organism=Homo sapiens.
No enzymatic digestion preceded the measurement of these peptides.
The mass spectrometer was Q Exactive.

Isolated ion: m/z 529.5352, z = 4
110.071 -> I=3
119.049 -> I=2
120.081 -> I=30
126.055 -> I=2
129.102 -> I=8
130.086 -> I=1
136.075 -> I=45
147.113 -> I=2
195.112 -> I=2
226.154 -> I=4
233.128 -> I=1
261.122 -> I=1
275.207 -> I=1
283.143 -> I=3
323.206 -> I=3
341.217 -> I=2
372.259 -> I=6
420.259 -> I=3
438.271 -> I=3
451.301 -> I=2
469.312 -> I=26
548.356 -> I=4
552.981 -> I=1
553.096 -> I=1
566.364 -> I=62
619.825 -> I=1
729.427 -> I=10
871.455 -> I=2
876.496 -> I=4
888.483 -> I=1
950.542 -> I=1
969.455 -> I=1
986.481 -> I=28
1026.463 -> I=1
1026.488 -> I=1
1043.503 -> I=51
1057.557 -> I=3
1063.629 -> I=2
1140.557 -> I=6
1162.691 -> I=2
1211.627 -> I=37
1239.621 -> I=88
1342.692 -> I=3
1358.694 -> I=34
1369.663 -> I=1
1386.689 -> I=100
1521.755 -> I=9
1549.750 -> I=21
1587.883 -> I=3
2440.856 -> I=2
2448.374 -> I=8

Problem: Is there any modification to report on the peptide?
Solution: Yes, it bears carbamidomethylation on C6.

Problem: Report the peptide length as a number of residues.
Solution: Residue count: 18.

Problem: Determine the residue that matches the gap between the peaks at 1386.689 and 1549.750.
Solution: Peak-to-peak difference 163.061; matches tyrosine (Y), residue mass 163.063.

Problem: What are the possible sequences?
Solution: {"RGLRVC[Carbamidomethyl]EDGPVFYPPPKK": "99%"}

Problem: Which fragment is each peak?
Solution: 120.081 immonium F, 129.102 y1-H2O, 130.086 y1-NH3, 136.075 immonium Y, 147.113 y1, 195.112 int. PP, 226.154 int. PK, 233.128 int. YP-CO, 261.122 int. YP, 275.207 y2, 323.206 int. PPK, 372.259 y3, 420.259 int. PPPK, 451.301 y4-H2O, 469.312 y4, 566.364 y5, 729.427 y6, 871.455 b7, 876.496 y7, 969.455 b8-NH3, 986.481 b8, 1043.503 b9, 1140.557 b10, 1211.627 a11, 1239.621 b11, 1358.694 a12, 1369.663 b12-NH3, 1386.689 b12, 1521.755 a13, 1549.750 b13

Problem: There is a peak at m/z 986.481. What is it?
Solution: The identity of the m/z 986.481 peak is b8: the first 8 residues (RGLRVCED), charge 1+.

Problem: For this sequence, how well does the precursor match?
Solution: Using the theoretical m/z of 529.5347, one obtains an error of +1.0 ppm.

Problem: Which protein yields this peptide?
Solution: Ribonuclease T2 (RNASET2, O00584), residues 236 to 253.